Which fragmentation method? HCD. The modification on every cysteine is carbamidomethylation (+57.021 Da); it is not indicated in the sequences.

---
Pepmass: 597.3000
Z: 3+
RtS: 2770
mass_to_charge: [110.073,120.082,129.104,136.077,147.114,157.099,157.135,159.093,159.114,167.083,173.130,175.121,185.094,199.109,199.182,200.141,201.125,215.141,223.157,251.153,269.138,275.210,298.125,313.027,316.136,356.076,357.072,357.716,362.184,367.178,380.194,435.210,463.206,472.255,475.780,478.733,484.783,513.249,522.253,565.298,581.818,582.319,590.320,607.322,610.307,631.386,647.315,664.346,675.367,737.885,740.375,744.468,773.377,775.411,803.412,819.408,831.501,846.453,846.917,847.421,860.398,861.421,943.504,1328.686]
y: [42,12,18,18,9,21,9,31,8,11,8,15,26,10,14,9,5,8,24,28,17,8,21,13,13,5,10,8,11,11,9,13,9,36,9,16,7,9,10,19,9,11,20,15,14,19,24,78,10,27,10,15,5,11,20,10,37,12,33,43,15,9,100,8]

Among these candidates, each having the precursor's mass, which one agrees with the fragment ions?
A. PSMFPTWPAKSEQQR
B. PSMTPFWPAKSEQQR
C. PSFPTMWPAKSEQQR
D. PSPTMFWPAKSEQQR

A, which is PSMFPTWPAKSEQQR. In terms of matched b and y ions, the counts are 13 for A, 11 for B, 9 for C and 9 for D.

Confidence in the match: 99%
Identified fragments: y1 at 175.121, y5 at 647.315, y6 at 775.411, y7 at 846.453, y8 at 943.504, y8²⁺ at 472.255, y9²⁺ at 565.298, y11²⁺ at 664.346, y12²⁺ at 737.885, y13²⁺ at 803.412, y14²⁺ at 846.917, b2 at 185.094, b3 at 316.136, b4 at 463.206, b2-H2O at 167.083, b3-H2O at 298.125, a2 at 157.099, a4 at 435.210, internal PT at 199.109, internal AK at 200.141, immonium F at 120.082, immonium W at 159.093, y14²⁺ iso1 at 847.421